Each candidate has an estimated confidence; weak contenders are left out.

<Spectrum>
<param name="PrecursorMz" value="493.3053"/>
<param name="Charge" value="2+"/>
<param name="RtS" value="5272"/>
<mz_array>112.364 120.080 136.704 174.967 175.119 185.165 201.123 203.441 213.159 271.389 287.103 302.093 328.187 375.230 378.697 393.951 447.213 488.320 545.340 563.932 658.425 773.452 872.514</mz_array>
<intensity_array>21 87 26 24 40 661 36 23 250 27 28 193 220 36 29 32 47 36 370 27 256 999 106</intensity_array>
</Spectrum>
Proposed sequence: LVDLGLSLR
Chance of being right: 0.99
Could also be: nothing close
PTMs: none
Chemical formula: C44H80N12O13
Calculated monoisotopic mass: 984.5968 Da
Error: -0.7 ppm
Share of listed intensity explained: 84%
Bond coverage: 7 of 8
Order not fixed by the main ion series: S7-L8
Annotated peaks: 175.12 is y1, 375.23 is y3, 488.32 is y4, 545.34 is y5, 658.43 is y6, 773.45 is y7, 872.51 is y8, 213.16 is b2, 328.19 is b3, 185.17 is a2, 201.12 is LS internal

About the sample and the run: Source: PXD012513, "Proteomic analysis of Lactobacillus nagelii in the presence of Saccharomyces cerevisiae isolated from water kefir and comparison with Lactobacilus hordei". Experimental condition: organism: Liquorilactobacillus hordei; strain: TMW 1.1822; material: whole culture cells; treatment: none (single culture); time: 10 hour; medium: water kefir medium. The sample was digested using trypsin. The instrument was Q Exactive HF, and the fragmentation method was HCD.